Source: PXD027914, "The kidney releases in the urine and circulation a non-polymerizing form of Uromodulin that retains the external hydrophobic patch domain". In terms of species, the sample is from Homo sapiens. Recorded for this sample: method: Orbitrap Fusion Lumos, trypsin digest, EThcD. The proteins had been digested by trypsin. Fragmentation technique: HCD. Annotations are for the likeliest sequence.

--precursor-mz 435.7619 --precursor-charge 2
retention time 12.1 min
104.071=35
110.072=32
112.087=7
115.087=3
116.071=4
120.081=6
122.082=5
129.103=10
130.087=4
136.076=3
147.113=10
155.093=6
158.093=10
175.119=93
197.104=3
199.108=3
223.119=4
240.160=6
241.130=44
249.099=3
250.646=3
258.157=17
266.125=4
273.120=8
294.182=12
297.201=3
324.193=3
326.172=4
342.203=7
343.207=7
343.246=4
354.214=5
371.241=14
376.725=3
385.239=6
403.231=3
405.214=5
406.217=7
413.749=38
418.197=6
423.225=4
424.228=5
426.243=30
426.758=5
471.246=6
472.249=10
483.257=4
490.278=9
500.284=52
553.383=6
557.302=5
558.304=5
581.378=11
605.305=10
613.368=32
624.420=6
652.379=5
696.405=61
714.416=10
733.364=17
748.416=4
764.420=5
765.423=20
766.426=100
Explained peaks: 175.119 y(1) +R | 403.231 y(3) +LD | 500.284 y(4) +P | 250.646 y(4)^2+ | 613.368 y(5) +I | 385.239 y(6)^2+ +R | 258.157 b(2) +TR | 371.241 b(3) +I | 581.378 b(5) +PL | 696.405 b(6) +D | 158.093 y(1)-17 | 273.120 y(2)-17 | 483.257 y(4)-17 | 376.725 y(6)-17^2+ | 241.130 b(2)-17 | 354.214 b(3)-17 | 343.246 a(3) | 553.383 a(5) | 426.758 parent-18^2+ | 326.172 int(PLD) | 112.087 immonium R-17
Best match: TRIPLDR, 0.99
Formula: C37H67N13O11; Theoretical neutral mass: 869.5083 Da; Mass error: +1.1 ppm; Share of listed intensity explained: 45%; Cleavages seen: 6 of 6; Organism: Homo sapiens; Neutral mass: 869.509 Da; Order taken from the database: none